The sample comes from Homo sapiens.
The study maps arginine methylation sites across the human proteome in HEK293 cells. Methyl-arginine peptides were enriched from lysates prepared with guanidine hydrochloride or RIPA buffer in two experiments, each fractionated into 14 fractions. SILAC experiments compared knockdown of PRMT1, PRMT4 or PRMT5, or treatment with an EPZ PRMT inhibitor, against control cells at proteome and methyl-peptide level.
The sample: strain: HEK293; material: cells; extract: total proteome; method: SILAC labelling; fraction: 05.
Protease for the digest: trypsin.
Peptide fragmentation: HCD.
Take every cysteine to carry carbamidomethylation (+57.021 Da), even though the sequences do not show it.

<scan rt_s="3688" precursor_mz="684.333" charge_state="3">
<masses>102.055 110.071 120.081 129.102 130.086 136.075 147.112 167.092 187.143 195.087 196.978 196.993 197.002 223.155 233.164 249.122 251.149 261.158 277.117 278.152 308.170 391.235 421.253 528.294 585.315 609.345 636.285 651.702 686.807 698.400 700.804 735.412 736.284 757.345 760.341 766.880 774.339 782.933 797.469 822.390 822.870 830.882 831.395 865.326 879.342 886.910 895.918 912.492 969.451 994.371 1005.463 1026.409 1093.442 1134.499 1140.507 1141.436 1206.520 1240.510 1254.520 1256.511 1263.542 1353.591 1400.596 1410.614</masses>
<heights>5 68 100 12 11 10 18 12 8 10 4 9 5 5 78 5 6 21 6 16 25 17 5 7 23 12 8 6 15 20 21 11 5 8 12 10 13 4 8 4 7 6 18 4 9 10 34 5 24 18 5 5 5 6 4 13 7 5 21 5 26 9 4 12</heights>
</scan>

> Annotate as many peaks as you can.
* 147.112 = y1
* 278.152 = y2
* 391.235 = y3
* 528.294 = y4
* 585.315 = y5
* 698.400 = y6
* 797.469 = y7
* 912.492 = y8
* 766.880 = y13++
* 831.395 = y14++
* 895.918 = y15++
* 969.451 = y16++
* 261.158 = b2
* 1254.520 = b10
* 1353.591 = b11
* 830.882 = b14++
* 129.102 = y1-H2O
* 130.086 = y1-NH3
* 822.390 = y14-H2O++
* 886.910 = y15-H2O++
* 233.164 = a2
* 167.092 = int GH-CO
* 195.087 = int GH
* 223.155 = int HI-CO
* 249.122 = int FE-CO
* 251.149 = int HI
* 277.117 = int FE
* 308.170 = int LGH
* 421.253 = int LGHI
* 102.055 = immonium E
* 110.071 = immonium H
* 120.081 = immonium F

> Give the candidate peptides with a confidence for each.
LFEEFRDSDDVLGHIMK 0.99

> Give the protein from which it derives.
Protein timeless homolog (TIMELESS, Q9UNS1), residues 900 to 916.

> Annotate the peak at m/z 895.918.
The ion at m/z 895.918 is y15++, corresponding to the last 15 residues (EEFRDSDDVLGHIMK), charge 2+.

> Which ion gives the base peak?
Peak m/z 120.081 -> immonium F: the immonium ion of phenylalanine.

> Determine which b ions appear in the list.
b2, b10, b11 and b14.